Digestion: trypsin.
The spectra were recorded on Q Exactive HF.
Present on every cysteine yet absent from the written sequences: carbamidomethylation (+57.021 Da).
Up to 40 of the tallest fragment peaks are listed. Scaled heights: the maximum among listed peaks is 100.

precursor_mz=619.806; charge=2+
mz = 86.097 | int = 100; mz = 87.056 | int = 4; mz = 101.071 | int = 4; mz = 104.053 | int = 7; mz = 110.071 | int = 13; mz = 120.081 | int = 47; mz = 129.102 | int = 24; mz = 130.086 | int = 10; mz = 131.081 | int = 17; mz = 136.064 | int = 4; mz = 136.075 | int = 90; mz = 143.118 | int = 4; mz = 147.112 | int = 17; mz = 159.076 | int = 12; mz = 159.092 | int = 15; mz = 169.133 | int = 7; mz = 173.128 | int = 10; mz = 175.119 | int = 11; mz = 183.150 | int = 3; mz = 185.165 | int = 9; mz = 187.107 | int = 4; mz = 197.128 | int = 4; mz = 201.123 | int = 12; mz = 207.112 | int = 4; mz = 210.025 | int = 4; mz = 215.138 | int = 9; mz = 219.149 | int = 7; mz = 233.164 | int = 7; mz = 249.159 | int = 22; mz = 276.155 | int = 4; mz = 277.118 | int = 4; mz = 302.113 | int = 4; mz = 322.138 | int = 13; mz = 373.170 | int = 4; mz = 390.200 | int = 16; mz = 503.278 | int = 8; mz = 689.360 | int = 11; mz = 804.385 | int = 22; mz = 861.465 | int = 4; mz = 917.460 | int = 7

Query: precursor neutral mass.
In daltons, 1237.597, from (m/z − 1.00728) × 2.

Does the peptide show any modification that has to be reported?
None.

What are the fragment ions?
mz,ion
147.112,y1
276.155,y2
390.200,y3
503.278,y4
689.360,y5
804.385,y6
917.460,y7
159.076,b2
322.138,b3
129.102,y1-H2O
130.086,y1-NH3
373.170,y3-NH3
131.081,a2
302.113,int(DW)
86.097,L/I immonium
87.056,N immonium
136.075,Y immonium
159.092,W immonium

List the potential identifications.
SAYIDWINEK (prob. 0.99)

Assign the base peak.
Peak at m/z 86.097, assigned L/I immonium: the immonium ion of leucine or isoleucine.

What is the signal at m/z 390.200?
The ion y3 gives the peak at m/z 390.200; it corresponds to the last 3 residues (NEK), charge 1+.

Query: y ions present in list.
y1, y2, y3, y4, y5, y6 and y7.